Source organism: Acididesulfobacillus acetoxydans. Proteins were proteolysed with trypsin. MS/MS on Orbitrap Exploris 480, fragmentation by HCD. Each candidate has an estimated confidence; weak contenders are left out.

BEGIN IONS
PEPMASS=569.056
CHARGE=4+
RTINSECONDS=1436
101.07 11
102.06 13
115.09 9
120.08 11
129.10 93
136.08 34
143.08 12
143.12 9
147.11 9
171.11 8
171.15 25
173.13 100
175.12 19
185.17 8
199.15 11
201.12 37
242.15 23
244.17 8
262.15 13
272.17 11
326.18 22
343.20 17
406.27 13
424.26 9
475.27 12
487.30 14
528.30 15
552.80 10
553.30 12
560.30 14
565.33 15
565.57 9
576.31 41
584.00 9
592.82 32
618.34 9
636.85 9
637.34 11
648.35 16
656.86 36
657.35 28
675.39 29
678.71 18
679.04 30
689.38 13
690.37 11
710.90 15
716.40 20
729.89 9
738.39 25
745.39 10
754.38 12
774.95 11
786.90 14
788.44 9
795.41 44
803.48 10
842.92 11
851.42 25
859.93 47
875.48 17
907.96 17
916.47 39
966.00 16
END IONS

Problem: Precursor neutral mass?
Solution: First m/z − 1.00728, then × 4: 2272.195 Da.

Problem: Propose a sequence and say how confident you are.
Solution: TVAAVLENYQEEDGRVRVPK (confidence 99%)

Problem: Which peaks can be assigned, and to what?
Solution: 101.07: Imm-Q | 102.06: Imm-E | 115.09: int(AA-CO) | 129.10: y1-H2O | 136.08: Imm-Y | 143.08: int(AA) | 143.12: int(VA-CO) | 147.11: y1 | 171.11: int(VA) | 173.13: a2 | 201.12: b2 | 242.15: int(VAA) | 244.17: y2 | 272.17: b3 | 343.20: b4 | 406.27: y7++ | 424.26: b5-H2O | 528.30: y9++ | 592.82: y10++ | 648.35: y11-NH3++ | 656.86: y11++ | 729.89: y12-NH3++ | 738.39: y12++ | 786.90: y13-NH3++ | 795.41: y13++ | 851.42: y14-NH3++ | 859.93: y14++ | 907.96: y15-NH3++ | 916.47: y15++ | 966.00: b17++